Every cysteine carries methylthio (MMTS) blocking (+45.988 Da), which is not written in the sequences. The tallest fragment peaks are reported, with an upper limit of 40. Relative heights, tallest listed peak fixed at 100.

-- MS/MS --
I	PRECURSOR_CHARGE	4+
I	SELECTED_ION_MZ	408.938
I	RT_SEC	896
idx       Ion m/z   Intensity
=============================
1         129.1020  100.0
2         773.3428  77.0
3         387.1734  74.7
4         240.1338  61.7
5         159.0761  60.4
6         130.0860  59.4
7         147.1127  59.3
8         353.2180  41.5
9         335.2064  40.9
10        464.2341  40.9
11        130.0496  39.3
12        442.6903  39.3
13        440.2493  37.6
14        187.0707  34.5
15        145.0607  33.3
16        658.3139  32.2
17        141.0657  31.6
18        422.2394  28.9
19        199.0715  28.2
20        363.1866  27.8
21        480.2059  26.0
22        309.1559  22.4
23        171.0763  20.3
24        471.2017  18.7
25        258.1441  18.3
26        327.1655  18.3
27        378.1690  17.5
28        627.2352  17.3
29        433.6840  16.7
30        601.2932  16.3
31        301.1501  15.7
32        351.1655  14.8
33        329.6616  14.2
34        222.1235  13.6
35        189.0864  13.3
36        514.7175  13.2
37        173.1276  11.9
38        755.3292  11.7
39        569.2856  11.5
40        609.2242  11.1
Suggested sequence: EKLSESGEN(+0.98)GHTSEK [99%]
PTMs: deamidation on N9; Elemental formula: C65H105N19O30; Theoretical neutral mass: 1631.7275 Da; Intensity explained: 76%; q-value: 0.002; From protein: Uncharacterized protein (AXG93_4360s1130, A0A176W1C0); Protein positions: 250-264; Organism: Marchantia polymorpha
Fragment matches: 129.10 [y1-H2O+], 130.09 [y1-NH3+], 145.06 [internal-SG], 147.11 [y1+], 159.08 [internal-GE-CO], 171.08 [internal-TS-H2O], 187.07 [internal-GE], 189.09 [internal-TS], 240.13 [b2-H2O+], 258.14 [b2+], 301.15 [y5++], 329.66 [y6++], 353.22 [b3-H2O+], 363.19 [y3+], 378.17 [y7-H2O++], 387.17 [y7++], 440.25 [b4-H2O+], 442.69 [y8-H2O++], 464.23 [y4+], 471.20 [y9-H2O++], 480.21 [y9++], 514.72 [y10-H2O++], 601.29 [y5+], 658.31 [y6+], 755.33 [y7-H2O+], 773.34 [y7+]

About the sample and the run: Biological source: Marchantia polymorpha. Proteins were subjected to digestion with trypsin. Setup: Orbitrap Exploris 480, HCD.